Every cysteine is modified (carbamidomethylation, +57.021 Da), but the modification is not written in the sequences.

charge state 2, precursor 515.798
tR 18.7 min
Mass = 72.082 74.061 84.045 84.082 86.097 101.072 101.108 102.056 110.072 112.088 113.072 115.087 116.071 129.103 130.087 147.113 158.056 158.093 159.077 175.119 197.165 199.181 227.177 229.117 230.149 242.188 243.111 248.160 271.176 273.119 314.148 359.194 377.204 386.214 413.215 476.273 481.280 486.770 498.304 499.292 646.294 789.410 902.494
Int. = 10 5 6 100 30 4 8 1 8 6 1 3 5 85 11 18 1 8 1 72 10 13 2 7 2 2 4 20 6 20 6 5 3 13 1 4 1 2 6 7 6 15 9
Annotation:
72.082	immonium V
74.061	immonium T
84.045	immonium E-H2O
84.082	immonium K-NH3
86.097	immonium L/I
101.072	immonium Q
101.108	a1
102.056	immonium E
129.103	y1-H2O
130.087	y1-NH3
147.113	y1
230.149	y2-H2O
242.188	b2
248.160	y2
314.148	internal ANQ
359.194	y3-H2O
377.204	y3
413.215	internal ANQV
476.273	y4
789.410	y7
902.494	y8
Suggested sequence: KLANQVETK
P(correct): 99%
Other contenders: -
PTMs: none; Molecular formula: C44H79N13O15; Explained intensity: 63%; Bond coverage: 6 of 8; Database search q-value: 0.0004; Protein's organism: Leishmania mexicana

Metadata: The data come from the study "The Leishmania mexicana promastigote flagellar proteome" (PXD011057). Derived from Leishmania mexicana MHOM/GT/2001/U1103. Sample details: run type: fraction series; time: promastigote stage; material: deflagellated cell bodies; extract: detergent-soluble (1% octylglucoside supernatant); fraction: gel slice 3. Digestion was done with trypsin. Instrument for these spectra: Q Exactive.